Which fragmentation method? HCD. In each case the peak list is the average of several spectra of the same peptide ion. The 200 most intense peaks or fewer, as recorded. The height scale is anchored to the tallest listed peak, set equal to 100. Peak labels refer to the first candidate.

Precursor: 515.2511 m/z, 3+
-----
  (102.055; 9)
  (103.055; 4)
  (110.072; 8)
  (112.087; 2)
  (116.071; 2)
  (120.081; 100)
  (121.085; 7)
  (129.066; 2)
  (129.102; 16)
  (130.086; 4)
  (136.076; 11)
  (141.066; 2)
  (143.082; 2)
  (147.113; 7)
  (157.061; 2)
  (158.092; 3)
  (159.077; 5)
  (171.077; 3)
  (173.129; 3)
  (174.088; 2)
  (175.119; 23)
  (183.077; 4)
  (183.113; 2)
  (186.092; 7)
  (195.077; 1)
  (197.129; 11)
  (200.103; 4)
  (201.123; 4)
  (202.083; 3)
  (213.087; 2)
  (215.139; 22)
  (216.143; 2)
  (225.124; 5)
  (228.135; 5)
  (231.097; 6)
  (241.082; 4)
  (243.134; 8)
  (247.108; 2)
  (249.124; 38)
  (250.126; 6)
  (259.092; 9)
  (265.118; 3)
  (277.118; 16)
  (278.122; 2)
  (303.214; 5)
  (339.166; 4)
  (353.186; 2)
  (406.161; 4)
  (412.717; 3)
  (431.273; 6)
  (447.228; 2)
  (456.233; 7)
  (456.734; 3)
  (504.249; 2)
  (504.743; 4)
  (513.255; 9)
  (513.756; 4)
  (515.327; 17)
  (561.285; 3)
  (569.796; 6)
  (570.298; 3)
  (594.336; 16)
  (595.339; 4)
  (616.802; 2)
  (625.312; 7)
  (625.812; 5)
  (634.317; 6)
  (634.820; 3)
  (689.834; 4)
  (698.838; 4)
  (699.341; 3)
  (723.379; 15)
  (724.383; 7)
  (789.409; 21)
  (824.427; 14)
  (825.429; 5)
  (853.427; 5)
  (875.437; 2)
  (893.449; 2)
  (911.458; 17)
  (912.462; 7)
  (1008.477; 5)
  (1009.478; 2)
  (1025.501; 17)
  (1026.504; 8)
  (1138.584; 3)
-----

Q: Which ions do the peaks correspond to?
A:
* 175.119 = y1
* 303.214 = y2
* 431.273 = y3
* 594.336 = y4
* 723.379 = y5
* 824.427 = y6
* 412.717 = y6(2+)
* 911.458 = y7
* 456.233 = y7(2+)
* 1025.501 = y8
* 513.255 = y8(2+)
* 1138.584 = y9
* 569.796 = y9(2+)
* 634.317 = y10(2+)
* 698.838 = y11(2+)
* 277.118 = b2
* 406.161 = b3
* 158.092 = y1-NH3
* 353.186 = y5-H2O(2+)
* 893.449 = y7-H2O
* 447.228 = y7-H2O(2+)
* 1008.477 = y8-NH3
* 504.249 = y8-H2O(2+)
* 504.743 = y8-NH3(2+)
* 561.285 = y9-NH3(2+)
* 625.312 = y10-H2O(2+)
* 689.834 = y11-H2O(2+)
* 249.124 = a2
* 174.088 = int. NS-CO
* 202.083 = int. NS
* 213.087 = int. TE-H2O
* 215.139 = int. EL-CO
* 225.124 = int. EL-H2O
* 228.135 = int. LN
* 231.097 = int. TE
* 241.082 = int. EE-H2O
* 243.134 = int. EL
* 259.092 = int. EE
* 102.055 = imm(E)
* 112.087 = imm(R-NH3)
* 120.081 = imm(F)
* 136.076 = imm(Y)
* 121.085 = imm(F) 13C
* 216.143 = int. EL-CO 13C
* 250.126 = a2 13C
* 278.122 = b2 13C
* 456.734 = y7(2+) 13C
* 513.756 = y8(2+) 13C
* 570.298 = y9(2+) 13C
* 595.339 = y4 13C
* 625.812 = y10-H2O(2+) 13C
* 634.820 = y10(2+) 13C
* 699.341 = y11(2+) 13C
* 724.383 = y5 13C
* 825.429 = y6 13C
* 912.462 = y7 13C
* 1009.478 = y8-NH3 13C
* 1026.504 = y8 13C

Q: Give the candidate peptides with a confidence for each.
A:
1. FEELNSTEYQKR [99%]

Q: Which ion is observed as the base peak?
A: The identity of the m/z 120.081 peak is imm(F): the immonium ion of phenylalanine.